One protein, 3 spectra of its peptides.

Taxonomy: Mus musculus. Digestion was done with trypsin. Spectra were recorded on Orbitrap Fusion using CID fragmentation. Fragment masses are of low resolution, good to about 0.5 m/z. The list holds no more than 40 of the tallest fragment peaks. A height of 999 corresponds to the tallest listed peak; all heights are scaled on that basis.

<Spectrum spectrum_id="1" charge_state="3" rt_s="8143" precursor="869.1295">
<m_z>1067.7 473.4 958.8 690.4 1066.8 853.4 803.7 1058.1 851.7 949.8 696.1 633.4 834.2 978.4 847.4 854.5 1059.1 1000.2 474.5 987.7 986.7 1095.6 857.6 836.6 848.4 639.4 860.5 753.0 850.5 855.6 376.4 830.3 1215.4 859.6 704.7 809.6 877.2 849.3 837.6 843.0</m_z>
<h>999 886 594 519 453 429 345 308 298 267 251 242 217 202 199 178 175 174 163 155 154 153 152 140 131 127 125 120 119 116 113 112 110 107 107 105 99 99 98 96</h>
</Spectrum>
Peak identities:
ion	m/z
y1+	376.4
y2+	473.4
y2+ M+1	474.5
y3+	633.4
b9++	639.4
y4+	690.4
b10++	696.1
b11++	753.0
b12++	803.7
y5+	853.4
y5+ M+1	854.5
b13++	877.2
b14-H2O++	949.8
b14++	958.8
b7+	986.7
b16-H2O++	1058.1
b16++	1066.8
Call: TDK(+229.16)ELAVQYLNTFYGC(+57.02)PK(+229.16) (0.99)

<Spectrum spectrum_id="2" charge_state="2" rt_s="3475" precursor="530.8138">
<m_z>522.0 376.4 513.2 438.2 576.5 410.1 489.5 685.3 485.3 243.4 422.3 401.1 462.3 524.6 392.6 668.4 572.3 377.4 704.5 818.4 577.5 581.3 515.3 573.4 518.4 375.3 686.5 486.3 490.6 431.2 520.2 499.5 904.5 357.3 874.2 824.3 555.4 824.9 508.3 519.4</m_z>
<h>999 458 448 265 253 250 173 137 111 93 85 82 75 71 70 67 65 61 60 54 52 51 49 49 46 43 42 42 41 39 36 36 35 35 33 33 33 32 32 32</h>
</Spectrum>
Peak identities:
ion	m/z
b2+	243.4
b3+	357.3
y1+	376.4
y1+ M+1	377.4
y5++	410.1
b4+	485.3
b4+ M+1	486.3
y2+	489.5
y2+ M+1	490.6
precursor-H2O++	522.0
b5-NH3+	555.4
b5+	572.3
y3+	576.5
y3+ M+1	577.5
b6-NH3+	668.4
b6+	685.3
y4+	704.5
y5+	818.4
Call: LENQSLK(+229.16) (0.98)

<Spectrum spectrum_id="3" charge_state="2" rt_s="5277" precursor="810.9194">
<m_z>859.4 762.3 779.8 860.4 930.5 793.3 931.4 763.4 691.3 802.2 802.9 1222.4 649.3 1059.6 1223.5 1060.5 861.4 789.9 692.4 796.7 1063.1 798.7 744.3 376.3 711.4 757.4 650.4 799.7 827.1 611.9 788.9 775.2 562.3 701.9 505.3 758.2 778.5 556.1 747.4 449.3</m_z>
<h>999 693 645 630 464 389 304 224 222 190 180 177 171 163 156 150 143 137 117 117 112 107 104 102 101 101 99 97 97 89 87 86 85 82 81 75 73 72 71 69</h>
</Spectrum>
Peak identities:
ion	m/z
y1+	376.3
y2+	505.3
b5+	562.3
y8++	611.9
b6+	691.3
b6+ M+1	692.4
b7+ or y4+	762.3
precursor-H2O++	802.2
y5+ or b8+	859.4
y6+	930.5
y6+ M+1	931.4
y7+	1059.6
Call: IDAVYEAPQEEK(+229.16) (0.99)

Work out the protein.
72 kDa type IV collagenase (Mmp2, P33434).

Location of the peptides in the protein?
TDKELAVQYLNTFYGCPK (45-62), IDAVYEAPQEEK (522-533), LENQSLK (642-648).

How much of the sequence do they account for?
Out of 662 residues, 37; that is 6%.